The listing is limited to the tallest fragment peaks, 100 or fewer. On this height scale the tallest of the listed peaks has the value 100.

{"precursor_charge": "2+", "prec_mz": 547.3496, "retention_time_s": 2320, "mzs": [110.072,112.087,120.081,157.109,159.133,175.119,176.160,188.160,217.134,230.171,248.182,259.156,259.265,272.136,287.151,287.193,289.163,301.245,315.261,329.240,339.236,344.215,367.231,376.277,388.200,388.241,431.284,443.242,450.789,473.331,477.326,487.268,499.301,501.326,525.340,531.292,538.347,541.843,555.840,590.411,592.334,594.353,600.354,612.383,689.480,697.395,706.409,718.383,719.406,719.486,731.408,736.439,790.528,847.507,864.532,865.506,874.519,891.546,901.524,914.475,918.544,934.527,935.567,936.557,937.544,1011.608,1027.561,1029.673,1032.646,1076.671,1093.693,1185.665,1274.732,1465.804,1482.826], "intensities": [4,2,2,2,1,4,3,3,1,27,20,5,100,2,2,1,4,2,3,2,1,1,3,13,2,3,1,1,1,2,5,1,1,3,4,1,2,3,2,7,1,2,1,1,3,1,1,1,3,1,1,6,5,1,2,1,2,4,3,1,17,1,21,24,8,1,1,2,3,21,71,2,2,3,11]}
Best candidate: RFTVLTK[TMT6plex]
Posterior probability: 0.90
PTMs: a TMT 6/10/11-plex tag on K7
Calculated monoisotopic mass: 1092.6858 Da
Precursor mass error: -1.1 ppm
Intensity explained: 30%
Bonds covered: 5 of 6
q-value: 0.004
Protein match: Elongation factor Ts (tsf, P80700)
Position in protein: 140-146
Measured neutral mass: 1092.685 Da
Peak labels: 112.087 -> imm(R-NH3) | 120.081 -> imm(F) | 230.171 -> cleaved tag | 287.151 -> b2-NH3 | 376.277 -> y1 | 388.200 -> b3-NH3 | 477.326 -> y2 | 487.268 -> b4-NH3 | 538.347 -> precursor-H2O^2 | 590.411 -> y3 | 600.354 -> b5-NH3 | 689.480 -> y4 | 790.528 -> y5 | 1093.693 -> precursor

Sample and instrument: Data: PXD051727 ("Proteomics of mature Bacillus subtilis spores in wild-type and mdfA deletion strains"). The biological source of the sample is Bacillus subtilis PY79. Conditions of this sample: strain: PY79; material: mature spores; extract: high pH reversed-phase peptide fraction; fraction: 7. The peptides come from proteins digested with trypsin. Source instrument: Orbitrap Fusion.